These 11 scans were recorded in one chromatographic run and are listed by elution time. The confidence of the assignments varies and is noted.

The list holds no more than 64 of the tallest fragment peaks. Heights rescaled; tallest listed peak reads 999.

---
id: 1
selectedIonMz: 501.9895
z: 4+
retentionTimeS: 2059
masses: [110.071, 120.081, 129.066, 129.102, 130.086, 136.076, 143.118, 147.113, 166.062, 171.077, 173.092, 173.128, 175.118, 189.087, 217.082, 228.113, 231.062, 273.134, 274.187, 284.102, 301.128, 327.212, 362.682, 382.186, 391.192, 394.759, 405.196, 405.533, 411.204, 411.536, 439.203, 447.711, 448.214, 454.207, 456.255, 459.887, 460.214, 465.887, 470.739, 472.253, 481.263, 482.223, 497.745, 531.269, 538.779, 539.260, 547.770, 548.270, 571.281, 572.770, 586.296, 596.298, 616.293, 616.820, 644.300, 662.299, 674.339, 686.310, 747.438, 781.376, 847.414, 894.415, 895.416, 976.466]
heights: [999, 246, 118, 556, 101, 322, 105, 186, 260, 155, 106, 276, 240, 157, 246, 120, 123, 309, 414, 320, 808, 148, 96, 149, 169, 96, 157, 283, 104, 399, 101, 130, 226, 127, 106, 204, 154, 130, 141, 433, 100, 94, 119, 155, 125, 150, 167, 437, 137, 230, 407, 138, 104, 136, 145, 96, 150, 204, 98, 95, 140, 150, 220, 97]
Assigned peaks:
- 147.113: y1 +K
- 405.196: y3 +EE
- 662.299: y5 +EQ
- 847.414: y7 +GK
- 976.466: y8 +E
- 572.770: y10^2 +PA
- 382.186: y10^3
- 616.293: y11^2 +S
- 411.204: y11^3
- 454.207: y12^3 +E
- 217.082: b2 +TD
- 129.102: y1-H2O
- 130.086: y1-NH3
- 644.300: y5-H2O
- 189.087: a2
Best hit: TDAQKTESPAEGKEQEEK
Posterior probability: 0.99

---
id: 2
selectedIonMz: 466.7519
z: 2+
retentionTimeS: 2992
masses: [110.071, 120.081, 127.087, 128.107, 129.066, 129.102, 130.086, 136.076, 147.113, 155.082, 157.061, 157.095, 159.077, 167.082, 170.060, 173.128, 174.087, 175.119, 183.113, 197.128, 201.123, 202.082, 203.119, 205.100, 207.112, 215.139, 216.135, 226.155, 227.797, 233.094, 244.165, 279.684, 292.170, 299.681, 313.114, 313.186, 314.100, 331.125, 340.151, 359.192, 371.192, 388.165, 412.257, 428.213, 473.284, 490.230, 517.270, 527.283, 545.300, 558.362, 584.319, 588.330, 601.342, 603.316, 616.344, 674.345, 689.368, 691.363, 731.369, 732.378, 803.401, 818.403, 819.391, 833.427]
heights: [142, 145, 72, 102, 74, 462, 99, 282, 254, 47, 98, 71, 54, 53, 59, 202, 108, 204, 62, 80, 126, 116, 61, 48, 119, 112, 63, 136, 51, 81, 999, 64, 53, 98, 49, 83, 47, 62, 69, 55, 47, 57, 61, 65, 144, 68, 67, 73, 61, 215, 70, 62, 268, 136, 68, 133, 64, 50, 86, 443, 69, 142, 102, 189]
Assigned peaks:
- 175.119: y1 +R
- 473.284: y4 +QVA
- 601.342: y5 +Q
- 732.378: y6 +M
- 833.427: y7 +T
- 201.123: b2 +VT
- 584.319: y5-NH3
- 183.113: b2-H2O
- 173.128: a2
- 388.165: internal MQQ
Best hit: VTMQQVAR
Posterior probability: 0.99
Likely also present: NSELMDPK [z=2] - y1 147.113, b2 202.082, y2 244.165, b3 331.125, y3 359.192, y4 490.230, y5 603.316, y7 819.391

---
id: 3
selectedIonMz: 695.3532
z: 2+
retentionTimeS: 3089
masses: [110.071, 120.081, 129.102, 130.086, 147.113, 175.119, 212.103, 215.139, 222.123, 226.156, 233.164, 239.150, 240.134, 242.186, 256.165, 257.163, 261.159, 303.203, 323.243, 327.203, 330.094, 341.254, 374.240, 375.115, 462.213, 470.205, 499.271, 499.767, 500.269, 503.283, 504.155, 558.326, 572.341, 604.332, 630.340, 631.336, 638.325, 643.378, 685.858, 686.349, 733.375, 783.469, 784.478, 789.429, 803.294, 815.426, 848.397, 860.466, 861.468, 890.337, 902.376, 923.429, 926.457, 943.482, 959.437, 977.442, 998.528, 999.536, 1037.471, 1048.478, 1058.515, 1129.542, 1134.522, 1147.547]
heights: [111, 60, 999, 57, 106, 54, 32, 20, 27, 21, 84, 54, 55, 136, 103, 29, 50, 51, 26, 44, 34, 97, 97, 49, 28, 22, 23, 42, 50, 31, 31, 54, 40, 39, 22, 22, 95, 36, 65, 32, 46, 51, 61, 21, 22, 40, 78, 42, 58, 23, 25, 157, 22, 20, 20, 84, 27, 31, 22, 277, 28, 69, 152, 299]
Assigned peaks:
- 147.113: y1 +K
- 572.341: y5
- 643.378: y6 +A
- 815.426: y8 +GD
- 943.482: y9 +Q
- 1058.515: y10 +D
- 1129.542: y11 +A
- 261.159: b2 +LF
- 129.102: y1-H2O
- 130.086: y1-NH3
- 926.457: y9-NH3
- 233.164: a2
- 686.349: precursor-H2O^2
- 120.081: imm(F)
Best hit: LFADQGDAPAEKK
Posterior probability: 0.90
Likely also present: IKVAEDETEAGVK [z=2] - b2 242.186, y3 303.203, b3 341.254, y4 374.240, y5 503.283, y6 604.332, y7 733.375, y8 848.397, y9 977.442, y10 1048.478, y11 1147.547

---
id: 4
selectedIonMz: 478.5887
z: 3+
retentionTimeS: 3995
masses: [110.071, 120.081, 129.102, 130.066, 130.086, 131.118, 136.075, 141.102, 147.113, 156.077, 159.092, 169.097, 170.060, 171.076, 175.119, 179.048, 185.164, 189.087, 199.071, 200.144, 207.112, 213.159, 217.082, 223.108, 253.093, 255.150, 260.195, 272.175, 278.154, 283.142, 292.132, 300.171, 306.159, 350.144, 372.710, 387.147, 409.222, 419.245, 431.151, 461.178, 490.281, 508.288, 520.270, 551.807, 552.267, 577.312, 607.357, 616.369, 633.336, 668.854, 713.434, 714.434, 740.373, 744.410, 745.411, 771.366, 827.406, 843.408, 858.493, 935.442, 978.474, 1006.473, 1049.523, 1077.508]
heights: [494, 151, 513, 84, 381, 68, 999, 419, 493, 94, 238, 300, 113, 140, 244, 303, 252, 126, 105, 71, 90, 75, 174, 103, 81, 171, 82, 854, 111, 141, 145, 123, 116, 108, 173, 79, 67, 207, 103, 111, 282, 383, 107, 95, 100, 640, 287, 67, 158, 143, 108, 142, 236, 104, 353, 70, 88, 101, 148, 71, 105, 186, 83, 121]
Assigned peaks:
- 147.113: y1 +K
- 260.195: y2 +L
- 551.807: y9^2
- 633.336: y10^2 +Y
- 668.854: y11^2 +A
- 169.097: b2 +PA
- 552.267: b9^2
- 129.102: y1-H2O
- 130.086: y1-NH3
- 843.408: b7-NH3
- 141.102: a2
- 120.081: imm(F)
- 136.075: imm(Y)
Best hit: PAYFQRPENALK
Posterior probability: 0.99
Likely also present: ESYSALMR [z=2] - y1 175.119, b2 217.082, y2 306.159, y3 419.245, y4 490.281, y5 577.312, y6 740.373, y7 827.406

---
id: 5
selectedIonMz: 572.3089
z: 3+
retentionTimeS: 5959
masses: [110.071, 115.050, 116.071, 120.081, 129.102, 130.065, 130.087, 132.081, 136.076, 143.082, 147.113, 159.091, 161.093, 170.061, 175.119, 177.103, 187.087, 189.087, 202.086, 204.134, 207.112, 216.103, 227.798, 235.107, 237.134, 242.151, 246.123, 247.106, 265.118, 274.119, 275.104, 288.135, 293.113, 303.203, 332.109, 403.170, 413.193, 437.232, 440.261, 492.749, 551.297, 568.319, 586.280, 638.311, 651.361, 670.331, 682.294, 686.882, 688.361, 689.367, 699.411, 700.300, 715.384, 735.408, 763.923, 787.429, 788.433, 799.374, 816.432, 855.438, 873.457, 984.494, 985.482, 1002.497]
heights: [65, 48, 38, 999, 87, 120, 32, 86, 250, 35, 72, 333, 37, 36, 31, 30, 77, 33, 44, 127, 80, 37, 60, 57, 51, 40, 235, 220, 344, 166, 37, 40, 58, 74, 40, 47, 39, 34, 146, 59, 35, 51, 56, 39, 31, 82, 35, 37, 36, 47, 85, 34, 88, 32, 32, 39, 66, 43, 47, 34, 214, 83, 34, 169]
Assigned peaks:
- 147.113: y1 +K
- 651.361: y11^2
- 686.882: y12^2 +A
- 735.408: y13^2 +P
- 763.923: y14^2 +G
- 189.087: b2 +ST
- 855.438: b9
- 129.102: y1-H2O
- 130.087: y1-NH3
- 161.093: a2
- 159.091: imm(W)
Best hit: STGPAGDRLTLELWAK
Posterior probability: 0.90
Likely also present: EYFSWEGTFQHVGK [z=3] - y2 204.134, b2 293.113, y3 303.203, y4 440.261, y5 568.319, y6 715.384, y7 816.432, y8 873.457, y9 1002.497

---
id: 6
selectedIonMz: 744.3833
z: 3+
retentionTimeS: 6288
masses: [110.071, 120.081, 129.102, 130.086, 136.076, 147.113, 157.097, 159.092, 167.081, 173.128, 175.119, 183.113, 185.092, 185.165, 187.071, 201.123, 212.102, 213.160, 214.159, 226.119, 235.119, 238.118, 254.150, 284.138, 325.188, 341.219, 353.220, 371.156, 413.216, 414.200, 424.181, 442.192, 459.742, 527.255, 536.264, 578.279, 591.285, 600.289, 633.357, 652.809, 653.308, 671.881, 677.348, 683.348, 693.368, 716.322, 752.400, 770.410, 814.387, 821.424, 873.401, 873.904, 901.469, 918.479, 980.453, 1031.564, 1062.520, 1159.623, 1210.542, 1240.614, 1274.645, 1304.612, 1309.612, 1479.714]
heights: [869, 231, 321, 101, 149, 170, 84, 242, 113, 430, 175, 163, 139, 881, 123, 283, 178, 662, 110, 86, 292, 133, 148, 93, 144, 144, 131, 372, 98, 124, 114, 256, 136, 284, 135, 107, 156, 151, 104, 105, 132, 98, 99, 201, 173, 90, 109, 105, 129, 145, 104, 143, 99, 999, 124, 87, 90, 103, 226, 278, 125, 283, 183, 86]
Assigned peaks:
- 175.119: y1 +R
- 578.279: y4 +HHE
- 677.348: y5 +V
- 980.453: y8 +STD
- 1210.542: y10 +TE
- 1309.612: y11 +V
- 1479.714: y13 +AV
- 201.123: b2 +SL
- 901.469: y16-H2O^2
- 183.113: b2-H2O
- 173.128: a2
- 325.188: internal LNP
- 341.219: internal NLL
- 110.071: imm(H)
Best hit: SLNPNLLAVVTESTDVHHER
Posterior probability: 0.90
Likely also present: HPWIVHWDQLPQYQLNR [z=3] - b2 235.119, y5 693.368, b6 770.410, y6 821.424, y7 918.479, y8 1031.564, y9 1159.623, y10 1274.645

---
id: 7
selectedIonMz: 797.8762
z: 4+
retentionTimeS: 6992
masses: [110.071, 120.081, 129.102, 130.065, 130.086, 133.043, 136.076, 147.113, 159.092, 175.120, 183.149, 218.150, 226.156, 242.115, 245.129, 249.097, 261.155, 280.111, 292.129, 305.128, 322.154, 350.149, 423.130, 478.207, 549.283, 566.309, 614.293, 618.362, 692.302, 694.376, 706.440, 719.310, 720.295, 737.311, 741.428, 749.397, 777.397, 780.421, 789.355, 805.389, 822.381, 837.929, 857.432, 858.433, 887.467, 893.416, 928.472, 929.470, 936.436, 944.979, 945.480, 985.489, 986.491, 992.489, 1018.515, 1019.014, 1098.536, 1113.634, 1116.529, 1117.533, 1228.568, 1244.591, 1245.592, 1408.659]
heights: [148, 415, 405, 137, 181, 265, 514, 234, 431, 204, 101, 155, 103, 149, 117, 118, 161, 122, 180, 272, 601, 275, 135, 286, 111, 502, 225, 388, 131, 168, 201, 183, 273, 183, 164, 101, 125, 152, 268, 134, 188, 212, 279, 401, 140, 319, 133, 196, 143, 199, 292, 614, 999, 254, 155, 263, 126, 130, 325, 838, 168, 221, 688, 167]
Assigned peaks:
- 147.113: y1 +K
- 261.155: y2 +N
- 618.362: y5 +PFI
- 749.397: y6 +M
- 777.397: y13^2
- 129.102: y1-H2O
- 130.086: y1-NH3
- 249.097: b2-NH3
- 719.310: b6-H2O
- 720.295: b6-NH3
- 110.071: imm(H)
- 120.081: imm(F)
- 136.076: imm(Y)
Best hit: QHLENDPGSNEDADIPKGYMDLMPFINK
Posterior probability: 0.60
Likely also present: WYQMGAYQPFFR [z=2] - y1 175.120, b2 350.149, b3 478.207, y4 566.309, b6 737.311, y6 857.432, y7 928.472, y8 985.489, y9 1116.529, y10 1244.591

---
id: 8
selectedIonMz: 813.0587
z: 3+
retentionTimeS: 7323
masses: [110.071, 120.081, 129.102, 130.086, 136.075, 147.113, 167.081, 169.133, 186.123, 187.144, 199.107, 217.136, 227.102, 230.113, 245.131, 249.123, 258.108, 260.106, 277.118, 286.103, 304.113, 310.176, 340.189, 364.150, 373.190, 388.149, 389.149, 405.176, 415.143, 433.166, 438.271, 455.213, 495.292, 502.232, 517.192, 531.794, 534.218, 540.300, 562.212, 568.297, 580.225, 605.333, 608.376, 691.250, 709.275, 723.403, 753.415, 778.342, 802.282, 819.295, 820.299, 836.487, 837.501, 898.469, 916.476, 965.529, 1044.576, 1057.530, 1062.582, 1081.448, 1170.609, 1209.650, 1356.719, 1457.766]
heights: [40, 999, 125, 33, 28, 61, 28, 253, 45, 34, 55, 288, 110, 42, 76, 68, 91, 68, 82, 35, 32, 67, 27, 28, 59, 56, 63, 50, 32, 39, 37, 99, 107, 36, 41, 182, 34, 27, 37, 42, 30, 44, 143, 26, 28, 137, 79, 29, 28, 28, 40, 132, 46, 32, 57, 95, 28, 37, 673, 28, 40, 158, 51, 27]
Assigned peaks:
- 147.113: y1 +K
- 310.176: y2 +Y
- 438.271: y3 +K
- 495.292: y4 +G
- 608.376: y5 +L
- 723.403: y6 +D
- 836.487: y7 +I
- 965.529: y8 +E
- 1062.582: y9 +P
- 531.794: y9^2
- 1209.650: y10 +F
- 605.333: y10^2
- 1356.719: y11 +F
- 1457.766: y12 +T
- 245.131: b2 +IM
- 373.190: b3 +Q
- 502.232: b4 +E
- 778.342: b6 +FE
- 1081.448: b9 +SDT
- 129.102: y1-H2O
- 130.086: y1-NH3
- 1044.576: y9-H2O
- 217.136: a2
- 186.123: internal GK
- 199.107: internal PE-CO
- 227.102: internal PE
- 230.113: internal QE-CO
- 249.123: internal TF
- 258.108: internal QE
- 260.106: internal MQ
- 277.118: internal EF
- 286.103: internal SDT-H2O
- 304.113: internal SDT
- 340.189: internal PEI
- 364.150: internal FES
- 389.149: internal MQE
- 405.176: internal QEF
- 455.213: internal PEID
- 534.218: internal QEFE
- 568.297: internal PEIDL
- 120.081: imm(F)
- 136.075: imm(Y)
Best hit: IMQEFESDTFFPEIDLGKYK
Posterior probability: 0.99

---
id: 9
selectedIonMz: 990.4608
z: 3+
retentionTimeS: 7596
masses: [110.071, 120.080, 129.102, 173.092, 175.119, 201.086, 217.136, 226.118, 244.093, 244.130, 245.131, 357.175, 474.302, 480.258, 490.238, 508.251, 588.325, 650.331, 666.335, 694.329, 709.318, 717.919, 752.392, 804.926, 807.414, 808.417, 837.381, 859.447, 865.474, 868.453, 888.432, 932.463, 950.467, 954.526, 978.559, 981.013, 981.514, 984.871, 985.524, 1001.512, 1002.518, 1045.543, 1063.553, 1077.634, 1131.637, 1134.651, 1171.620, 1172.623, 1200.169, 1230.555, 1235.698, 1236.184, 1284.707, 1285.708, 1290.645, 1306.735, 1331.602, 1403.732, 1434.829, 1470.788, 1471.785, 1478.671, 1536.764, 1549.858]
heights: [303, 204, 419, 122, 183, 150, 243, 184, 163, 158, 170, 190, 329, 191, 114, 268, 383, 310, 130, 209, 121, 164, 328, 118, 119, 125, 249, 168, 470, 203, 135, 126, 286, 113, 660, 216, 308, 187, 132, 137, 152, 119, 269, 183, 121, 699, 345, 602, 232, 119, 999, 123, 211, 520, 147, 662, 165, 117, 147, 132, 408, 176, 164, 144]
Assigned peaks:
- 650.331: y5
- 1230.555: y10
- 1331.602: y11 +T
- 1478.671: y12 +F
- 245.131: b2 +ML
- 129.102: y1-H2O
- 217.136: a2
- 110.071: imm(H)
- 120.080: imm(F)
Best hit: MLDQLLANGC[Carbamidomethyl]FDIFTAEENHPFC[Carbamidomethyl]VK
Posterior probability: 0.60
Likely also present: EAATQAHQILGSTIDKATGVLLYDLVSR [z=3] - y1 175.119, b2 201.086, y4 474.302, y6 752.392, b8 837.381, y7 865.474, b9 950.467, y8 978.559, b10 1063.553, y9 1077.634, y10 1134.651, y11 1235.698, y12 1306.735, y13 1434.829, b15 1536.764, y14 1549.858

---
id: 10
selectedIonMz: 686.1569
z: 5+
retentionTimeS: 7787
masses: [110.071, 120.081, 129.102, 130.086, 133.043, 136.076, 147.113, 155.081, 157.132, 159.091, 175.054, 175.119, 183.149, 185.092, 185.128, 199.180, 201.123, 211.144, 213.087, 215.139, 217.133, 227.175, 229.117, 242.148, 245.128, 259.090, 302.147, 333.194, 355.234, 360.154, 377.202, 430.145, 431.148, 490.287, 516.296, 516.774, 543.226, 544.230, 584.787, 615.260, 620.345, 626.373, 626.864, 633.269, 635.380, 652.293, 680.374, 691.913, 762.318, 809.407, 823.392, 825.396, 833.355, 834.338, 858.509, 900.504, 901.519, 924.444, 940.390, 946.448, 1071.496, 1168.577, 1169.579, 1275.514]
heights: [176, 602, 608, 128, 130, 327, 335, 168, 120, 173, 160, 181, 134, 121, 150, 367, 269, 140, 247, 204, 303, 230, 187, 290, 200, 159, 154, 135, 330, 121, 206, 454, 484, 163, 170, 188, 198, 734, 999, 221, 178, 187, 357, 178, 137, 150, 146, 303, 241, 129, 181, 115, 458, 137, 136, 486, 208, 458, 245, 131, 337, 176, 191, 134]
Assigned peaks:
- 147.113: y1 +K
- 377.202: y3 +TE
- 490.287: y4 +I
- 900.504: y8
- 635.380: y11^2 +QLK
- 691.913: y12^2 +I
- 227.175: b2 +IL
- 355.234: b3 +Q
- 129.102: y1-H2O
- 130.086: y1-NH3
- 626.373: y11-H2O^2
- 626.864: y11-NH3^2
- 199.180: a2
- 110.071: imm(H)
- 133.043: imm(C(cam))
- 136.076: imm(Y)
Best hit: ILQMEEEYIHQLC[Carbamidomethyl]EDIIQLKPDVVITEK
Posterior probability: 0.90

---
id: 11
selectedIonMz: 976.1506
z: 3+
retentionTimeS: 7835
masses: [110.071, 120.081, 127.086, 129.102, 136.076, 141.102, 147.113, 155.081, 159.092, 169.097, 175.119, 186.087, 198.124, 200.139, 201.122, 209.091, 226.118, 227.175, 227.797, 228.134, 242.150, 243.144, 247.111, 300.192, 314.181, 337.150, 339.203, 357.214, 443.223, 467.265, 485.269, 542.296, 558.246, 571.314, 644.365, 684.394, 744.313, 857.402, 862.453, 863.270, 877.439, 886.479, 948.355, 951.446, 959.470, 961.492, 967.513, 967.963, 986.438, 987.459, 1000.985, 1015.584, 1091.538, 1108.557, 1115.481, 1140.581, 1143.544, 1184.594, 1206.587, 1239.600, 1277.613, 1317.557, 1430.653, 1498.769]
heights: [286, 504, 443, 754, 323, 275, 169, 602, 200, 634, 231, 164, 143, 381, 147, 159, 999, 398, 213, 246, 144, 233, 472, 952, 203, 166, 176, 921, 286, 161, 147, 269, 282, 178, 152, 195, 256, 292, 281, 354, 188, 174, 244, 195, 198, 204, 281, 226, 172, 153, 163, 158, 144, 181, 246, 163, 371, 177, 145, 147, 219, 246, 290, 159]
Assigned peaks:
- 300.192: y3 +PAL
- 357.214: y4 +G
- 485.269: y5 +Q
- 542.296: y6 +G
- 1140.581: y12
- 243.144: b2 +NK
- 314.181: b3 +A
- 443.223: b4 +E
- 558.246: b5 +D
- 744.313: b7 +AD
- 857.402: b8 +I
- 986.438: b9 +E
- 1115.481: b10 +E
- 1317.557: b12 +MA
- 1430.653: b13 +L
- 951.446: b17^2
- 1000.985: b18^2 +V
- 1143.544: b21^2 +LGD
- 339.203: y4-H2O
- 226.118: b2-NH3
Best hit: NKAEDADIEEMALKLDDVLGDVGQGPAL
Posterior probability: 0.99

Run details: Organism(s): Mus musculus. Peptides were produced with trypsin as the protease. Spectra were recorded on Orbitrap Exploris 480 using HCD fragmentation.